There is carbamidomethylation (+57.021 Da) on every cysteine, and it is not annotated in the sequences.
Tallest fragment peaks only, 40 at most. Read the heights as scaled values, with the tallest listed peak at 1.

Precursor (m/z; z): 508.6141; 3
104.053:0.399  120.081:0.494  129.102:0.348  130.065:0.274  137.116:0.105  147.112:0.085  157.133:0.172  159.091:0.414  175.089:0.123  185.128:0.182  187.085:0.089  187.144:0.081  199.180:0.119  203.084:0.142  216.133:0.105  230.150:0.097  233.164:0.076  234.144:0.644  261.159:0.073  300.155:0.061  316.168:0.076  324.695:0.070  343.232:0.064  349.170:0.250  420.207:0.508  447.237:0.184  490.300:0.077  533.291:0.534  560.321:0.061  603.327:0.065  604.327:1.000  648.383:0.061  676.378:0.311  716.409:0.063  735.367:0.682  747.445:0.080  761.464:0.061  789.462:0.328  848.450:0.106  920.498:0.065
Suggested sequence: TKLFWLMALADSK (secure)
Molecular formula: C72H114N16O18S; Monoisotopic mass: 1522.8218 Da; Precursor mass error: -0.9 ppm; Explained intensity: 89%; Backbone bonds with an ion: 11 of 12; Protein match: E3 ubiquitin-protein ligase MYCBP2 (MYCBP2, O75592); Location: 4321-4333; Organism: Homo sapiens; Measured neutral mass: 1522.820 Da
Ion assignments: immonium M = 104.053 | immonium F = 120.081 | y1-H2O = 129.102 | y1 = 147.112 | AL-CO internal = 157.133 | immonium W = 159.091 | y3 2+ = 175.089 | AL internal = 185.128 | MA internal = 203.084 | y2-H2O = 216.133 | b2 = 230.150 | LF-CO internal = 233.164 | y2 = 234.144 | LF internal = 261.159 | LAD internal = 300.155 | LMA internal = 316.168 | b3 = 343.232 | y3 = 349.170 | y4 = 420.207 | LFW internal = 447.237 | b4 = 490.300 | y5 = 533.291 | LFWL internal = 560.321 | y6 = 604.327 | a5 = 648.383 | b5 = 676.378 | y7 = 735.367 | a6 = 761.464 | b6 = 789.462 | y8 = 848.450 | b7 = 920.498

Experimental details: The sample was sourced from Homo sapiens. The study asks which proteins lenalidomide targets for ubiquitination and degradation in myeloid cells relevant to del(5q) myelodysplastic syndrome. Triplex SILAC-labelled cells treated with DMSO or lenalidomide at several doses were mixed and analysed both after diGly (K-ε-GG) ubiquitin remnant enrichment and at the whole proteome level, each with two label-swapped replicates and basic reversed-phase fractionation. Sample conditions: extract: whole proteome; method: triplex SILAC (light/medium/heavy), basic reversed-phase fractionation, Q Exactive; silac mix: light lenalidomide 1 uM, medium lenalidomide 10 uM, heavy DMSO; fraction: 14. Enzyme: trypsin. Method used for fragmentation: HCD.